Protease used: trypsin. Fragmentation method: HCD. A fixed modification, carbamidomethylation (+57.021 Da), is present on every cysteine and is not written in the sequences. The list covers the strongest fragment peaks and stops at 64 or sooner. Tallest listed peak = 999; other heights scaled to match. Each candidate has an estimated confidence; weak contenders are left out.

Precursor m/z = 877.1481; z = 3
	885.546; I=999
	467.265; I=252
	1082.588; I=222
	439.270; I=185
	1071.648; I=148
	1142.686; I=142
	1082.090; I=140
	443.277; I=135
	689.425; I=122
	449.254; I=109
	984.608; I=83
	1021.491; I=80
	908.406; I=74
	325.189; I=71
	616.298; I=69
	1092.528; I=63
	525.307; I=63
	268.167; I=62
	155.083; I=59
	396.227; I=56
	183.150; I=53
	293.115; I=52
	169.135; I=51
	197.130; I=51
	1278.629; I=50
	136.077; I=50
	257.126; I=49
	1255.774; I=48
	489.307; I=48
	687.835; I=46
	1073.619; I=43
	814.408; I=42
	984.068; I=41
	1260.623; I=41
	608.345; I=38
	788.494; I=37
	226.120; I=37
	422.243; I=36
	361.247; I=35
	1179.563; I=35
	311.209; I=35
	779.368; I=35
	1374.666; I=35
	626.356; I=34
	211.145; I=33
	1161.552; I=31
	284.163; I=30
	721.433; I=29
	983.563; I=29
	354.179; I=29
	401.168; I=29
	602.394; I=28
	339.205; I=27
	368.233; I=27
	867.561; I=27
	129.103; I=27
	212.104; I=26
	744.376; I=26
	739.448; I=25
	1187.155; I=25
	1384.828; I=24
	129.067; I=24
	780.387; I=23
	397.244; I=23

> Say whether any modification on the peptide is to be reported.
None to report.

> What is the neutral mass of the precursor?
First m/z − 1.00728, then × 3: 2628.422 Da.

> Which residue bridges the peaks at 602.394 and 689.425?
Spacing 87.031 -> serine (S), residue mass 87.032.

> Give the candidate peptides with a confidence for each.
AGAGPLPSSESKYEIASVPVSLQTLK
How sure: confident

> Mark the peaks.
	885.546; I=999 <y8>
	467.265; I=252 <b6>
	1082.588; I=222 <y20++ isotope>
	439.270; I=185 <a6>
	1071.648; I=148 <y10>
	1142.686; I=142 <y11>
	1082.090; I=140 <y20++>
	443.277; I=135 <y8++>
	689.425; I=122 <y6>
	449.254; I=109 <b6-H2O>
	984.608; I=83 <y9>
	1021.491; I=80 <?>
	908.406; I=74 <?>
	325.189; I=71 <?>
	616.298; I=69 <int. PSSESK>
	1092.528; I=63 <?>
	525.307; I=63 <int. PVSLQ>
	268.167; I=62 <int. GPL>
	155.083; I=59 <int. GP>
	396.227; I=56 <?>
	183.150; I=53 <int. PL-CO>
	293.115; I=52 <int. YE>
	169.135; I=51 <int. VP-CO>
	197.130; I=51 <int. VP>
	1278.629; I=50 <?>
	136.077; I=50 <Y immonium>
	257.126; I=49 <b4>
	1255.774; I=48 <y12>
	489.307; I=48 <y4>
	687.835; I=46 <b14++>
	1073.619; I=43 <?>
	814.408; I=42 <b17-H2O++>
	984.068; I=41 <?>
	1260.623; I=41 <?>
	608.345; I=38 <?>
	788.494; I=37 <y7>
	226.120; I=37 <int. AGP>
	422.243; I=36 <?>
	361.247; I=35 <y3>
	1179.563; I=35 <?>
	311.209; I=35 <?>
	779.368; I=35 <?>
	1374.666; I=35 <b14>
	626.356; I=34 <int. PVSLQT>
	211.145; I=33 <int. PL>
	1161.552; I=31 <?>
	284.163; I=30 <int. SVP>
	721.433; I=29 <?>
	983.563; I=29 <?>
	354.179; I=29 <b5>
	401.168; I=29 <int. PSSE>
	602.394; I=28 <y5>
	339.205; I=27 <int. AGPL>
	368.233; I=27 <?>
	867.561; I=27 <?>
	129.103; I=27 <y1-H2O>
	212.104; I=26 <?>
	744.376; I=26 <b15++>
	739.448; I=25 <?>
	1187.155; I=25 <y22++>
	1384.828; I=24 <?>
	129.067; I=24 <b2>
	780.387; I=23 <?>
	397.244; I=23 <int. PVSL>